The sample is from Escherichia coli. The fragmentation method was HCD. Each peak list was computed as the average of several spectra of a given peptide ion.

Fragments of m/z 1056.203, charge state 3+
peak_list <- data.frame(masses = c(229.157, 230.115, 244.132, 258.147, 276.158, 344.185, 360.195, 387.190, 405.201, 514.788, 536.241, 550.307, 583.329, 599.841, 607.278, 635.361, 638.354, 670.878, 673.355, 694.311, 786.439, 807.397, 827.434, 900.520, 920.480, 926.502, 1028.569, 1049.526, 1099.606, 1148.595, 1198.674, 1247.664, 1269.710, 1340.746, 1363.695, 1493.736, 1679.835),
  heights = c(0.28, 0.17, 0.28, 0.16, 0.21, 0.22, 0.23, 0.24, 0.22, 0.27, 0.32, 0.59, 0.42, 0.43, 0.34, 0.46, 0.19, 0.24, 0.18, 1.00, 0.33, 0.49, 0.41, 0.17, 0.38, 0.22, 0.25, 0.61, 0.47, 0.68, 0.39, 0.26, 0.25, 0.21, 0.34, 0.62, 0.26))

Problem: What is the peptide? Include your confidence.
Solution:
- SITKDQIIEAVAAM[Oxidation]SVMDVVELISAMEEK | probable, 95%

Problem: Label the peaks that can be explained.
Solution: 694.31 [y6+], 1148.60 [y10+], 1493.74 [y13+], 1049.53 [y9+], 550.31 [b10++], 807.40 [y7+], 1099.61 [b10+], 635.36 [b12++], 599.84 [b11++], 1198.67 [b11+], 920.48 [y8+], 607.28 [y5+], 786.44 [b7+], 536.24 [y4+], 244.13 [internal KD], 514.79 [b9++], 1679.84 [y15+], 1247.66 [y11+], 1269.71 [b12+], 1028.57 [b9+], 670.88 [b13++], 387.19 [y3-H2O+], 405.20 [y3+], 1340.75 [b13+], 276.16 [y2+], 673.36 [b6+], 258.15 [y2-H2O+]

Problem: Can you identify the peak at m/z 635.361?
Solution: At m/z 635.361: b12++, corresponding to the first 12 residues (SITKDQIIEAVA), charge 2+.

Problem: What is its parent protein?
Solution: Large ribosomal subunit protein bL12 (rplL, P0A7K2), residues 2 to 30.

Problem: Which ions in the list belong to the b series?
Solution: b6, b7, b9, b10, b11, b12 and b13.

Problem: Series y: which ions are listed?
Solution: y2, y3, y4, y5, y6, y7, y8, y9, y10, y11, y13 and y15.